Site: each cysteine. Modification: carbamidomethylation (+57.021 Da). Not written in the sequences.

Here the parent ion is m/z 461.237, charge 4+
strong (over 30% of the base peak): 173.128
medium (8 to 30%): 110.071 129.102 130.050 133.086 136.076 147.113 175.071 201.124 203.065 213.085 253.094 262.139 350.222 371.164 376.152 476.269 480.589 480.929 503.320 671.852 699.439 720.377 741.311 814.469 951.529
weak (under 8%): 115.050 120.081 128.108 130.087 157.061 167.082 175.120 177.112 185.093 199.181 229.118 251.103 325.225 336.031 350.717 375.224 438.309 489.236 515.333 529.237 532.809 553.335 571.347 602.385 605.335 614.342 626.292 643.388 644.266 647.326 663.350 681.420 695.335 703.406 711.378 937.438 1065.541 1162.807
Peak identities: 147.113 is y1, 262.139 is y2, 375.224 is y3, 503.320 is y4, 602.385 is y5, 699.439 is y6, 350.222 is y6²⁺, 814.469 is y7, 951.529 is y8, 476.269 is y8²⁺, 532.809 is y9²⁺, 614.342 is y10²⁺, 671.852 is y11²⁺, 720.377 is y12²⁺, 480.589 is y12³⁺, 201.124 is b2, 129.102 is y1-H2O, 130.087 is y1-NH3, 681.420 is y6-H2O, 605.335 is y10-H2O²⁺, 663.350 is y11-NH3²⁺, 711.378 is y12-H2O²⁺, 173.128 is a2, 167.082 is internal SP-H2O, 175.071 is internal DS-CO, 185.093 is internal SP, 203.065 is internal DS, 213.085 is internal PD, 229.118 is internal LD, 253.094 is internal HD, 325.225 is internal PVK, 376.152 is internal PDY, 438.309 is internal PVKI, 489.236 is internal PDYL, 529.237 is internal DYLH, 553.335 is internal PVKID, 626.292 is internal PDYLH, 110.071 is H immonium, 136.076 is Y immonium
Peptide: SLDSPDYLHDPVKIDK
Chance of being right: 99%
Mods: none; Formula: C82H128N20O28; Calculated mass: 1840.9207 Da; Intensity explained: 78%; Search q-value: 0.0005; Source protein: D-lactate dehydrogenase [cytochrome] 1, mitochondrial (DLD1, P32891); Specificity: one end was not made by the enzyme; Residues whose order the peaks leave open: S1-L2, D3-S4

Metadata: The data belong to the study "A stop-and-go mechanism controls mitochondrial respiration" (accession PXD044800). organism=Saccharomyces cerevisiae. The sample: material: mitochondria. Digestion protease: trypsin. Data acquired on Orbitrap Exploris 480.